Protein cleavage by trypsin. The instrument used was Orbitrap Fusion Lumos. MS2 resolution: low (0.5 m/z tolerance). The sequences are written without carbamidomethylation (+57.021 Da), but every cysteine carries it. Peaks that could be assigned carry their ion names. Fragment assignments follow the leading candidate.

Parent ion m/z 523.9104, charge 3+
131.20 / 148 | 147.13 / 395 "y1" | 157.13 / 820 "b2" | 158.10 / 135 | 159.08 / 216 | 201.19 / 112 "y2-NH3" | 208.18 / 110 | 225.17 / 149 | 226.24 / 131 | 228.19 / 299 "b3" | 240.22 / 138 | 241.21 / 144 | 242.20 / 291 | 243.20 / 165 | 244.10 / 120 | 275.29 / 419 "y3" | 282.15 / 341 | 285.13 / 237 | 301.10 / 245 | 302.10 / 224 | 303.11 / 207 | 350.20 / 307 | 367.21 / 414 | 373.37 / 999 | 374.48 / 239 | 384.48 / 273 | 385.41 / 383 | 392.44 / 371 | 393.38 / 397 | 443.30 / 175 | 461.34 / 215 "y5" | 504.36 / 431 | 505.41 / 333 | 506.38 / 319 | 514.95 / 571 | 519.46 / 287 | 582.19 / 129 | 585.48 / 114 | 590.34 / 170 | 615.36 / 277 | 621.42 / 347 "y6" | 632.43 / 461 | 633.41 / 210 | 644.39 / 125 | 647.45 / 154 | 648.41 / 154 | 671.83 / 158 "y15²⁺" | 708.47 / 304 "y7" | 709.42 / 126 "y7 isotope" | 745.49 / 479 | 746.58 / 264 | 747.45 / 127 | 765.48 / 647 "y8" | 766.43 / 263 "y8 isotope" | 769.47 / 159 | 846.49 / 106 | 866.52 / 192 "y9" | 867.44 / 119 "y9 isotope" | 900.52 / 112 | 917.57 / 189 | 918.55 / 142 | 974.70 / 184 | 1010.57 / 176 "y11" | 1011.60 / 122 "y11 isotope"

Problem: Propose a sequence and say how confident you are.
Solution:
1. GVASGSTGSTGSCSVGAK, 0.99

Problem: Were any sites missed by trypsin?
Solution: Count: 0.

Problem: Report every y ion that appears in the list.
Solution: y1, y3, y5, y6, y7, y8, y9, y11 and y15.

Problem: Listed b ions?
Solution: b2 and b3.

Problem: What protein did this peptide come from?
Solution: Serine/threonine-protein kinase tousled-like 1 (TLK1, Q9UKI8), residues 69 to 86.